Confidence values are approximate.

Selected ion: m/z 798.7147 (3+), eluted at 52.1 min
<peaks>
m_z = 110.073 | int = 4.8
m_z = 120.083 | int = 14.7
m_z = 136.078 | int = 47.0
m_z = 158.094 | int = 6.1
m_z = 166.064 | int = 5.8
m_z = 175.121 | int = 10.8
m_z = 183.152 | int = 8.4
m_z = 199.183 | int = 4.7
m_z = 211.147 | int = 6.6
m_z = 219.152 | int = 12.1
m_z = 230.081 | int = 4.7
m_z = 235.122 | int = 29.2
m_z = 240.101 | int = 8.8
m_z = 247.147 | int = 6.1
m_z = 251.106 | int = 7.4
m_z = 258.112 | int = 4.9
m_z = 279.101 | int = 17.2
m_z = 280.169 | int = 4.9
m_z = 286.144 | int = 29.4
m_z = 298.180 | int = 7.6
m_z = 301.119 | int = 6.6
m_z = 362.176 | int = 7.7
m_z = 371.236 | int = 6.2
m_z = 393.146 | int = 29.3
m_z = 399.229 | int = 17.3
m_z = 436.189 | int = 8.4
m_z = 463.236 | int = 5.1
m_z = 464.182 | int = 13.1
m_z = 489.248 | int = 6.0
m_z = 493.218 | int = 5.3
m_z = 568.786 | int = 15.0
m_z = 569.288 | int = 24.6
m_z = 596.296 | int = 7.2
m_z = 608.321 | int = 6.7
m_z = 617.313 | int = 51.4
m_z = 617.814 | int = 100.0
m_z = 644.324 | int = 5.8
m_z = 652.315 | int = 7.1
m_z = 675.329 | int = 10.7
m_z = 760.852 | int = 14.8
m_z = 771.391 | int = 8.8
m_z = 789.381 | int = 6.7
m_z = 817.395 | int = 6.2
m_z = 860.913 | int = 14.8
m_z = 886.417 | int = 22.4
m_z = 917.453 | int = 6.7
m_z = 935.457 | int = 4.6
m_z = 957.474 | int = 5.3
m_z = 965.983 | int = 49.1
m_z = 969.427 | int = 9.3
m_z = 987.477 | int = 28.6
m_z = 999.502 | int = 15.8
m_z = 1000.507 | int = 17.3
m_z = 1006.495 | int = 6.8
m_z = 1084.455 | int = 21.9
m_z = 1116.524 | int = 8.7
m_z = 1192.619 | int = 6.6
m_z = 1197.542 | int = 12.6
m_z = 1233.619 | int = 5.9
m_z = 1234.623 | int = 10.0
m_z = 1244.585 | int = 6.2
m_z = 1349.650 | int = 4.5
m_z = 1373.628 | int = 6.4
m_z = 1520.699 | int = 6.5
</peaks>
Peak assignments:
175.121 → y1 +R
489.248 → y4 +ANE
652.315 → y5 +Y
789.381 → y6 +H
987.477 → y8 +PT
1116.524 → y9 +E
1244.585 → y10 +Q
1373.628 → y11 +E
1520.699 → y12 +F
760.852 → y12^2+
817.395 → y13^2+ +I
860.913 → y14^2+ +S
917.453 → y15^2+ +L
965.983 → y16^2+ +P
279.101 → b2 +YD
393.146 → b3 +N
464.182 → b4 +A
158.094 → y1-NH3
957.474 → y16-NH3^2+
251.106 → a2
436.189 → a4
280.169 → internal PLS-H2O
298.180 → internal PLS
301.119 → internal DNA
110.073 → imm H
120.083 → imm F
136.078 → imm Y
Likeliest peptide: YDNAPLSIFEQEPTHYANER [0.98]
PTMs: none
Elemental formula: C106H152N28O36
Calculated monoisotopic mass: 2393.0924 Da
Precursor error: +12.5 ppm
Share of listed intensity explained: 40%
Bond coverage: 15 of 19

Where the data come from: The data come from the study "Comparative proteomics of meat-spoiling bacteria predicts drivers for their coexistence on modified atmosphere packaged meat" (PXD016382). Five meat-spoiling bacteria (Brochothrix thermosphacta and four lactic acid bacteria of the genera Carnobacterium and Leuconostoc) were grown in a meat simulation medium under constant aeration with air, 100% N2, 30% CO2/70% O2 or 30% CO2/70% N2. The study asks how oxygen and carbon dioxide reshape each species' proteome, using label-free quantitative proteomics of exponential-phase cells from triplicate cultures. Experimental condition: material: bacterial cells; medium: meat simulation medium; time: exponential growth phase. The digestion used trypsin. Mass spectrometer Q Exactive HF-X, fragmentation HCD.